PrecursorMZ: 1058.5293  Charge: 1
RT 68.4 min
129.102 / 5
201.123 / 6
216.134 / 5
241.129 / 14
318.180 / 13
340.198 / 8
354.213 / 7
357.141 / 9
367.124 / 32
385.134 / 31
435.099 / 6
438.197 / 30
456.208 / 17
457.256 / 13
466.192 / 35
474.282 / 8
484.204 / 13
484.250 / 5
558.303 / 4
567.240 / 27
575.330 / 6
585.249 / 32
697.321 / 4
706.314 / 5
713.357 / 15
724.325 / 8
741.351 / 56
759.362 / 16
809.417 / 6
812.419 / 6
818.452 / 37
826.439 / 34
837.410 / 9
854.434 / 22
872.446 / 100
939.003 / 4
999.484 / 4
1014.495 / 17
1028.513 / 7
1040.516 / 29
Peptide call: [Gln->pyro-Glu]-QEGSVTRLW
Estimated probability: 99%
Mods: cyclisation to pyroglutamate on the N-terminus
Calculated mass: 1057.5193 Da
Share of listed intensity explained: 63%
Source protein: Transducin beta-like protein 3 (TBL3, Q12788)
Taxon: Homo sapiens
Stretches of unproven order: Q1-E2, G3-S4
Labelled peaks: b7 = 741.351, y7 = 818.452, b5-H2O = 466.192, a8 = 826.439, b6 = 585.249, b4-H2O = 367.124, b4 = 385.134, p-H2O = 1040.516, b6-H2O = 567.240, b8 = 854.434, a5 = 456.208, a7 = 713.357, y2 = 318.180, b5 = 484.204, b8-NH3 = 837.410, a4 = 357.141, y3 = 474.282, b7-NH3 = 724.325, y4 = 575.330, int. VT = 201.123, y4-NH3 = 558.303

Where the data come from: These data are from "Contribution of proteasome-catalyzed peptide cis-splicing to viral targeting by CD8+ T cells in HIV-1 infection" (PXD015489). The sample material stems from Homo sapiens. A protease was not used on the sample before the peptides were measured. Mass spectrometer used: Orbitrap Fusion Lumos.